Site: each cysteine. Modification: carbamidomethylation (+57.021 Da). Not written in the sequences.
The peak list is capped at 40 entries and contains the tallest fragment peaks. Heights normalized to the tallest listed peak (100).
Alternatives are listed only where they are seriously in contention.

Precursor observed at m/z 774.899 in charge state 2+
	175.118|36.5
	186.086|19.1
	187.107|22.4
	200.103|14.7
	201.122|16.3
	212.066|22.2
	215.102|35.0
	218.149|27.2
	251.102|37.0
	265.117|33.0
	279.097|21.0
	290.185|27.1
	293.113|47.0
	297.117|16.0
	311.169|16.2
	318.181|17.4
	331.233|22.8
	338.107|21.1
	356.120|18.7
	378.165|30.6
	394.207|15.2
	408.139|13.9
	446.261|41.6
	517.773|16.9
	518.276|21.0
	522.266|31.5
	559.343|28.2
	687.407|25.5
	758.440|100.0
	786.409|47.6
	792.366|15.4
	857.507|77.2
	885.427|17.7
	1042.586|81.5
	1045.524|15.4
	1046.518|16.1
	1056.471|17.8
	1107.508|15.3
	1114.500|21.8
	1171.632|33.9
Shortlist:
  VDYEGQVAQIDLAK: high, 99%
Calculated monoisotopic mass: 1547.7831 Da; Protein: NAD(P)-binding domain-containing protein (PHATR_18769, B5Y5M0); Protein positions: 168-181; Precursor neutral mass: 1547.783 Da; Residues the ladder does not order: V1-D2, G5-Q6, A13-K14
Fragment annotation: 218.149 -> y2, 331.233 -> y3, 446.261 -> y4, 559.343 -> y5, 687.407 -> y6, 758.440 -> y7, 857.507 -> y8, 1042.586 -> y10, 1171.632 -> y11, 215.102 -> b2, 378.165 -> b3, 201.122 -> y2-NH3, 187.107 -> a2, 186.086 -> int GQ, 200.103 -> int AQ, 251.102 -> int DY-CO, 265.117 -> int YE-CO, 279.097 -> int DY, 293.113 -> int YE, 408.139 -> int DYE

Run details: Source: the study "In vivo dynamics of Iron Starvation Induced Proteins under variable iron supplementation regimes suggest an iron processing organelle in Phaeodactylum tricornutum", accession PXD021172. Sample origin: Phaeodactylum tricornutum. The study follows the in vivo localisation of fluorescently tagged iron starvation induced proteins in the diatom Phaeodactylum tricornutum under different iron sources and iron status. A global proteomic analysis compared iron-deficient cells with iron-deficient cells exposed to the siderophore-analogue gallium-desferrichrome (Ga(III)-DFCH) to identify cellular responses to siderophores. The sample: material: cells. Enzyme used for proteolysis: trypsin. Measured on Q Exactive Plus.